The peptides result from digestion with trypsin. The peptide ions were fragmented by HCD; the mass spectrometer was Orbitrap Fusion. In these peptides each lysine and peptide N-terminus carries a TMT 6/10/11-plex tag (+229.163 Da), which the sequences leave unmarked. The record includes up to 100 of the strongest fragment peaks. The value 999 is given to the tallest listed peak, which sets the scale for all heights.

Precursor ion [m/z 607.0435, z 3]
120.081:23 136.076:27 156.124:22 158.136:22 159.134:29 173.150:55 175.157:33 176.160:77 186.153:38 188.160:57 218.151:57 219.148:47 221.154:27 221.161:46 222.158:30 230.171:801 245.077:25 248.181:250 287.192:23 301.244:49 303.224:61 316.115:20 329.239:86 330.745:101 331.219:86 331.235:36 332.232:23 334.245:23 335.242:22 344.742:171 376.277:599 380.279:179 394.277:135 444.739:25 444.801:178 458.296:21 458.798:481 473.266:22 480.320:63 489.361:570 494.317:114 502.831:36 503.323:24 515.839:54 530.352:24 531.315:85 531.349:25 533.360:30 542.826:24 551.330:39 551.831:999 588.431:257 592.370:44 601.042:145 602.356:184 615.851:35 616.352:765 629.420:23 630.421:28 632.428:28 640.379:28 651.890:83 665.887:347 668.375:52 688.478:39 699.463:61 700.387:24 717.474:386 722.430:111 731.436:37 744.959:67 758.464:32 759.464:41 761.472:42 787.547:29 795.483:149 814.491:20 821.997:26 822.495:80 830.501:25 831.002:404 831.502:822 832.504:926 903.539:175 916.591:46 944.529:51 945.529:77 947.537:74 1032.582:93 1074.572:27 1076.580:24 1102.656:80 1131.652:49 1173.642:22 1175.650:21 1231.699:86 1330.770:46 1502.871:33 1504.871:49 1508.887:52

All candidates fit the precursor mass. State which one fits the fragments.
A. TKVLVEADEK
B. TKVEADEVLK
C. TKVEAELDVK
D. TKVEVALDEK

Answer: B (TKVEADEVLK).

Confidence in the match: 0.99
Marked peaks:
m/z 376.28: y1 +K
m/z 489.36: y2 +L
m/z 588.43: y3 +V
m/z 717.47: y4 +E
m/z 832.50: y5 +D
m/z 903.54: y6 +A
m/z 1032.58: y7 +E
m/z 1131.65: y8 +V
m/z 744.96: y9++ +K
m/z 331.22: b1 +T
m/z 688.48: b2 +K
m/z 344.74: b2++
m/z 787.55: b3 +V
m/z 394.28: b3++
m/z 916.59: b4 +E
m/z 458.80: b4++
m/z 494.32: b5++ +A
m/z 1102.66: b6 +D
m/z 551.83: b6++
m/z 1231.70: b7 +E
m/z 616.35: b7++
m/z 1330.77: b8 +V
m/z 665.89: b8++
m/z 722.43: b9++ +L
m/z 699.46: y4-H2O
m/z 814.49: y5-H2O
m/z 542.83: b6-H2O++
m/z 303.22: a1
m/z 601.04: prec-H2O+++
m/z 245.08: internal DE
m/z 316.12: internal EAD
m/z 230.17: whole tag